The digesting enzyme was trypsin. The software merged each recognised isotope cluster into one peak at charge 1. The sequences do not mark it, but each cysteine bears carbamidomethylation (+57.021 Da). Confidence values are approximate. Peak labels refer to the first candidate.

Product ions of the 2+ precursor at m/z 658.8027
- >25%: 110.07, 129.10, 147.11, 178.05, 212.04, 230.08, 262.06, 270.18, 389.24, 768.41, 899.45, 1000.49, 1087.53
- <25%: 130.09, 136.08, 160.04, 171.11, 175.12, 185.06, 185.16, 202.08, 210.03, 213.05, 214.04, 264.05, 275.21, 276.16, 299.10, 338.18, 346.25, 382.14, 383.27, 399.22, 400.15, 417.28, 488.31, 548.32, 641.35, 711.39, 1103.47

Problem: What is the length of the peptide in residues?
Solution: Residue count: 12.

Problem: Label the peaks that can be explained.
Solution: 768.41 -> y7, 899.45 -> y8, 129.10 -> y1-H2O, 230.08 -> b2, 1087.53 -> y10, 147.11 -> y1, 1000.49 -> y9, 400.15 -> b4-H2O, 299.10 -> b3-H2O, 548.32 -> y5, 417.28 -> y4, 130.09 -> y1-NH3, 275.21 -> y2, 136.08 -> Y immonium, 346.25 -> y3, 202.08 -> a2, 711.39 -> y6, 213.05 -> b2-NH3

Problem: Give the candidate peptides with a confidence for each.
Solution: DNSTMGYMAAKK
Estimated probability: 0.99
Could also be: -

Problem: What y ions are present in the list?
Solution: y1, y2, y3, y4, y5, y6, y7, y8, y9 and y10.